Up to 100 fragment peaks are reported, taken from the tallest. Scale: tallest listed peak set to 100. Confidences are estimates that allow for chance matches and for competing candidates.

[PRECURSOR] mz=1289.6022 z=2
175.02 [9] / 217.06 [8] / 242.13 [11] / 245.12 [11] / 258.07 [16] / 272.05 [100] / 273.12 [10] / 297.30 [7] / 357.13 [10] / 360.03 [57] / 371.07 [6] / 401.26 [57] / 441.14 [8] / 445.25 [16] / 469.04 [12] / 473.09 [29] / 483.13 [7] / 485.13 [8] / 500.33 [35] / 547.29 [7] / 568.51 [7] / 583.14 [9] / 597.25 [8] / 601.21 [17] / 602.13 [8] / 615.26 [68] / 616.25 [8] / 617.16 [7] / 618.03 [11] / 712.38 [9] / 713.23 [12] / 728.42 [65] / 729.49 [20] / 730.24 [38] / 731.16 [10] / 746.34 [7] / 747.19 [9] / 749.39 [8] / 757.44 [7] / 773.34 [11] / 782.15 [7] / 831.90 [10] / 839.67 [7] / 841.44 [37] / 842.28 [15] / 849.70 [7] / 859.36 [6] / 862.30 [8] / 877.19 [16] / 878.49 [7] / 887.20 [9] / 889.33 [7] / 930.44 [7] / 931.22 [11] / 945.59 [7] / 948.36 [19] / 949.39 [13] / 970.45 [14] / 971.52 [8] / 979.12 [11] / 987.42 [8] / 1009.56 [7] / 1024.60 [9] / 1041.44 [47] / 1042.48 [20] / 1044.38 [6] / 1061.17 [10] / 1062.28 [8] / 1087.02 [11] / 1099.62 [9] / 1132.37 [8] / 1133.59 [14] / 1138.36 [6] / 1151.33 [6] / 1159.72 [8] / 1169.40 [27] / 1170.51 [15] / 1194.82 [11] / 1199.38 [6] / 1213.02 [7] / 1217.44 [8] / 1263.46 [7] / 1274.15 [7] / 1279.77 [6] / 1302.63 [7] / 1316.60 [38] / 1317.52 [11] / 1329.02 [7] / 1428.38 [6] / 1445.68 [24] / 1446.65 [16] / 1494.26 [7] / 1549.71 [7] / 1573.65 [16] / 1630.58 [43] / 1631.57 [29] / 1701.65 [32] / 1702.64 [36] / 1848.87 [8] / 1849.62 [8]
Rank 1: DEDLQEFAGQEFQAEIIDVEPR, probability 99%
Elemental formula: C112H168N28O42 | Precursor error: +1.1 ppm | Bonds covered: 20 of 21 | Precursor neutral mass: 2577.190 Da
Explained peaks: 175.02 (y1); 217.06 (a2); 245.12 (b2); 272.05 (y2); 360.03 (b3); 401.26 (y3); 445.25 (a4); 473.09 (b4); 483.13 (y4-NH3); 500.33 (y4); 583.14 (b5-H2O); 597.25 (y5-H2O); 601.21 (b5); 602.13 (b5 isotope); 615.26 (y5); 616.25 (y5 isotope); 712.38 (b6-H2O); 713.23 (b6-NH3); 728.42 (y6); 729.49 (y6 isotope); 730.24 (b6); 731.16 (b6 isotope); 841.44 (y7); 842.28 (y7 isotope); 859.36 (b7-H2O); 877.19 (b7); 930.44 (b8-H2O); 931.22 (b8-NH3); 948.36 (b8); 949.39 (b8 isotope); 970.45 (y8); 971.52 (y8 isotope); 987.42 (b9-H2O); 1024.60 (y9-NH3); 1041.44 (y9); 1042.48 (y9 isotope); 1133.59 (b10); 1169.40 (y10); 1170.51 (y10 isotope); 1316.60 (y11); 1317.52 (y11 isotope); 1445.68 (y12); 1446.65 (y12 isotope); 1573.65 (y13); 1630.58 (y14); 1631.57 (y14 isotope); 1701.65 (y15); 1702.64 (y15 isotope); 1848.87 (y16)

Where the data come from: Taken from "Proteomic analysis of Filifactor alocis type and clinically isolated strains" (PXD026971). The sample under study is from Filifactor alocis. Recorded for this sample: material: cells; medium: fastidious anaerobe agar; time: 3 days; extract: tryptic digest (PreOmics iST). Proteins were proteolysed with trypsin. Spectra from Orbitrap Fusion, fragmentation method HCD. Fragments were measured at unit resolution, so match them within 0.5 m/z.